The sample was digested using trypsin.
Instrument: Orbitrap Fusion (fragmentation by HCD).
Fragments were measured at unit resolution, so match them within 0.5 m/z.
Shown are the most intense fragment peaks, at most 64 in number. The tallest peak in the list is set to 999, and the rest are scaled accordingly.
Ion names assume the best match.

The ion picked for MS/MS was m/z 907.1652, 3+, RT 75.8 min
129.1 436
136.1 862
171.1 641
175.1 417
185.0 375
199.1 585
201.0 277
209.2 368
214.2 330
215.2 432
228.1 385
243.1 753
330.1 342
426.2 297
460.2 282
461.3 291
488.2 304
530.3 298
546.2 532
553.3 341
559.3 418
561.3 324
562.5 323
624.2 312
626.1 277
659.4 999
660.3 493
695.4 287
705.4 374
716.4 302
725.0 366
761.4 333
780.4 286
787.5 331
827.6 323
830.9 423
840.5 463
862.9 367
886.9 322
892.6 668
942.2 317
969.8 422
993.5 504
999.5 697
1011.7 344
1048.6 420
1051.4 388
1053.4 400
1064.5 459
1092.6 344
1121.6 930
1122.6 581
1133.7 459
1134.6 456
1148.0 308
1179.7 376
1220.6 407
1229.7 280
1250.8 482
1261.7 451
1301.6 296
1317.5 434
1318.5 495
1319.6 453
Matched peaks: 136.1: Imm-Y, 171.1: a2, 175.1: y1, 199.1: b2, 546.2: y4, 624.2: b5, 659.4: y5, 660.3: y5 iso1, 695.4: a6, 761.4: b14++, 892.6: y16++, 942.2: y17++, 999.5: y18++, 1048.6: y19++, 1179.7: y21++, 1301.6: y23-H2O++
Best match: VVYDFVNVIQGDATLNQALIKDKR
Assignment confidence: 90%
Other contenders: none
Molecular formula: C122H199N33O37 | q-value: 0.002 | Measured neutral mass: 2718.474 Da | Stretches of unproven order: D4-F5, I9-T14, L15-L19, K21-K23